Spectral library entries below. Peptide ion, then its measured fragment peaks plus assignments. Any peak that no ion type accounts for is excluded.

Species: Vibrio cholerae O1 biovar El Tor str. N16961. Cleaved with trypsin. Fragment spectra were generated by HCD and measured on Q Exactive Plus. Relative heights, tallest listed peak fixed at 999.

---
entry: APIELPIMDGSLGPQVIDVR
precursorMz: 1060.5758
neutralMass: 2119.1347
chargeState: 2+
peak_mz: [141.102, 169.096, 175.118, 183.148, 211.143, 215.138, 243.133, 254.185, 264.169, 274.186, 282.180, 340.185, 342.184, 356.217, 383.227, 389.212, 393.210, 411.222, 453.269, 457.209, 496.311, 502.296, 506.295, 524.306, 601.264, 601.367, 621.358, 734.442, 798.920, 826.474, 855.463, 865.482, 883.495, 980.505, 996.583, 1083.611, 1140.632, 1255.659, 1386.699, 1499.783, 1578.826, 1596.837, 1709.922, 1838.964]
h: [122, 240, 107, 364, 288, 27, 82, 38, 106, 637, 174, 480, 38, 30, 142, 117, 77, 999, 393, 96, 482, 93, 59, 516, 23, 40, 69, 55, 111, 163, 45, 30, 343, 29, 105, 61, 356, 203, 197, 57, 27, 830, 58, 22]
ann: ["a2", "b2", "y1", "internal PI-CO", "internal PI", "internal IE-CO", "internal IE", "a3", "b3-H2O", "y2", "b3", "internal PIE", "internal PIM", "internal IEL", "a4", "y3", "b4-H2O", "b4", "internal PIEL", "internal PIMD", "a5", "y4", "b5-H2O", "b5", "internal PIMDGS", "y5", "b6", "b7", "y15++", "y7", "y16++", "b8", "y8", "b9", "y9", "y10", "y11", "y12", "y13", "y14", "y15-H2O", "y15", "y16", "y17"]
Probability correct: 99%

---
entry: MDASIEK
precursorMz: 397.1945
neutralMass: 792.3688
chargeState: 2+
peak_mz: [104.053, 129.102, 130.086, 147.113, 219.080, 247.074, 256.092, 258.144, 274.103, 276.156, 389.239, 476.271, 547.307, 662.334]
h: [893, 450, 85, 333, 213, 220, 88, 237, 150, 296, 132, 218, 525, 999]
ann: ["M immonium", "y1-H2O", "y1-NH3", "y1", "a2", "b2", "internal DAS-H2O", "y2-H2O", "internal DAS", "y2", "y3", "y4", "y5", "y6"]
Probability correct: 90%

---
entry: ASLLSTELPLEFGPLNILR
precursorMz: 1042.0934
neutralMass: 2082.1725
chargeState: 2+
peak_mz: [175.118, 201.123, 254.149, 272.159, 288.202, 314.207, 318.129, 357.247, 385.244, 431.211, 454.263, 684.352, 702.360, 725.466, 782.486, 797.438, 815.449, 929.553, 1058.597, 1171.677, 1251.712, 1268.732, 1283.680, 1381.817, 1510.859, 1611.913, 1698.940]
h: [32, 30, 150, 85, 23, 21, 19, 27, 52, 29, 21, 94, 49, 51, 143, 33, 25, 149, 63, 32, 26, 999, 76, 174, 62, 49, 71]
ann: ["y1", "internal SL", "b3-H2O", "b3", "y2", "internal SLL", "internal STE", "a4", "b4", "internal LSTE", "b5-H2O", "b7-H2O", "b7", "y6", "y7", "b8-H2O", "b8", "y8", "y9", "y10", "y11-NH3", "y11", "b12-H2O", "y12", "y13", "y14", "y15"]
Probability correct: 99%